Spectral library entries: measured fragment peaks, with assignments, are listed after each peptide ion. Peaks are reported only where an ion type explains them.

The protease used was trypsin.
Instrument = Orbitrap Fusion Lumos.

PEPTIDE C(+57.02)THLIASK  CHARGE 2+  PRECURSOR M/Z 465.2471
(110.071, 1.00) (H immonium)
(129.102, 0.41) (y1-H2O)
(130.086, 0.23) (y1-NH3)
(133.043, 0.12) (a1)
(147.112, 0.31) (y1)
(216.134, 0.10) (y2-H2O)
(234.090, 0.14) (a2)
(234.144, 0.33) (y2)
(305.181, 0.20) (y3)
(381.133, 0.11) (b3-H2O)
(399.143, 0.32) (b3)
(418.266, 0.20) (y4)
(484.232, 0.12) (a4)
(512.227, 0.39) (b4)
(531.348, 0.16) (y5)
(625.310, 0.14) (b5)
(668.408, 0.26) (y6)
(696.351, 0.09) (b6)
(769.457, 0.17) (y7)
(929.483, 0.80) (prec)
Confidence: 0.99

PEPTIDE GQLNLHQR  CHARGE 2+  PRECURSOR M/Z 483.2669
(110.071, 0.24) (H immonium)
(169.061, 0.36) (b2-NH3)
(175.118, 0.22) (y1)
(186.087, 0.82) (b2)
(228.134, 0.07) (internal-LN)
(251.150, 0.18) (internal-LH)
(286.151, 0.06) (y2-NH3)
(299.170, 0.08) (b3)
(303.177, 0.29) (y2)
(390.725, 0.11) (y6²⁺)
(440.234, 0.65) (y3)
(446.242, 0.11) (y7-NH3²⁺)
(474.755, 0.11) (prec-NH3²⁺)
(553.319, 0.25) (y4)
(650.339, 0.13) (y5-NH3)
(667.363, 1.00) (y5)
(780.445, 0.96) (y6)
Confidence: 0.99

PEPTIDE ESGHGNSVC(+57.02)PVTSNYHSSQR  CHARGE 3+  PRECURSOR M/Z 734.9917
(110.071, 0.26) (H immonium)
(133.043, 0.23) (C(cam) immonium)
(175.119, 0.11) (y1)
(389.182, 0.25) (y6²⁺)
(477.240, 0.35) (y4)
(564.215, 0.09) (b6-H2O)
(614.300, 0.37) (y5)
(651.248, 0.14) (b7-H2O)
(669.256, 0.11) (b7)
(750.315, 0.29) (b8-H2O)
(768.325, 0.22) (b8)
(777.361, 0.20) (y6)
(891.409, 0.16) (y7)
(910.347, 0.12) (b9-H2O)
(911.336, 0.09) (b9-NH3)
(928.358, 0.37) (b9)
(978.437, 0.45) (y8)
(1062.456, 0.10) (y9-NH3)
(1079.483, 1.00) (y9)
(1178.542, 0.55) (y10)
(1258.582, 0.20) (y11-NH3)
(1275.608, 0.61) (y11)
Confidence: 0.99

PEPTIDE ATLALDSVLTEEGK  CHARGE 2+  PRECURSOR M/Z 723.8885
(129.102, 0.17) (y1-H2O)
(130.086, 0.15) (y1-NH3)
(145.097, 0.13) (a2)
(147.113, 0.21) (y1)
(155.081, 0.12) (b2-H2O)
(157.133, 0.31) (internal-LA-CO)
(173.092, 0.19) (b2)
(185.128, 0.33) (internal-LA)
(204.134, 0.18) (y2)
(215.138, 0.27) (internal-TL)
(268.165, 1.00) (b3-H2O)
(286.176, 0.35) (b3)
(315.166, 0.13) (y3-H2O)
(329.218, 0.11) (a4)
(333.176, 0.22) (y3)
(339.203, 0.11) (b4-H2O)
(357.212, 0.34) (b4)
(415.218, 0.08) (internal-LDSV)
(444.208, 0.12) (y4-H2O)
(462.219, 0.19) (y4)
(563.266, 0.48) (y5)
(676.350, 0.45) (y6)
(775.417, 0.11) (y7)
(862.451, 0.46) (y8)
(959.467, 0.10) (y9-H2O)
(977.476, 0.83) (y9)
(1090.562, 0.71) (y10)
(1161.597, 0.55) (y11)
(1274.682, 0.12) (y12)
Confidence: 0.99